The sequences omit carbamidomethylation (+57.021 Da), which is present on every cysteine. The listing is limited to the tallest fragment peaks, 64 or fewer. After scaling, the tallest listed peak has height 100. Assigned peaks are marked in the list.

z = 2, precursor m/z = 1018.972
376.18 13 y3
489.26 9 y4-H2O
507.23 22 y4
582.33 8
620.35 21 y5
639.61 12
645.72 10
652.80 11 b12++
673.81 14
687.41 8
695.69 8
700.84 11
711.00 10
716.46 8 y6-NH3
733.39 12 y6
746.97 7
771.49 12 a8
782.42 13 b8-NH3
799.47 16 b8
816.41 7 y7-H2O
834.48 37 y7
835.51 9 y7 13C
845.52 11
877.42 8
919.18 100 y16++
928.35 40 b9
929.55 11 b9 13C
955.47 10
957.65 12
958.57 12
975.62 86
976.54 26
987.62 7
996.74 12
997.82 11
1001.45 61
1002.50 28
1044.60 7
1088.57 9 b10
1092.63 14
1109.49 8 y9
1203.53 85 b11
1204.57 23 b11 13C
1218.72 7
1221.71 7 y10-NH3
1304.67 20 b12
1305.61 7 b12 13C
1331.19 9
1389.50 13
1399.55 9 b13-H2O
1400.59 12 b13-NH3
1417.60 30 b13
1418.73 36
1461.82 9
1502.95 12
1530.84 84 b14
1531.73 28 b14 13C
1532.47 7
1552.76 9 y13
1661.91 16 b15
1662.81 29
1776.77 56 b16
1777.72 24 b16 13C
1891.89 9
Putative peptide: AEGARSNIECDTLIMDNK, probability 99%
Mods: only the fixed ones
Theoretical neutral mass: 2035.9303 Da
Order taken from the database: A1-E2, G3-R5, S6-I8, N17-K18

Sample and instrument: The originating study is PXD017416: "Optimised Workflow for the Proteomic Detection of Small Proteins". Species of origin: Bacillus subtilis subsp. subtilis str. 168. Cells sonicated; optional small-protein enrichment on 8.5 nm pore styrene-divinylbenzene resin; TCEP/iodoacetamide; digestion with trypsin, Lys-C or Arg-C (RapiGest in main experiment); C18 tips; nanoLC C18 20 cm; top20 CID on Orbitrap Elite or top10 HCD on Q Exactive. The sample: strain: 168 trp+; material: cells; extract: Lys-C digest; method: LTQ Orbitrap Elite, CID. The sample was digested using trypsin. Fragmentation technique: CID. Fragment tolerance: 0.5 m/z.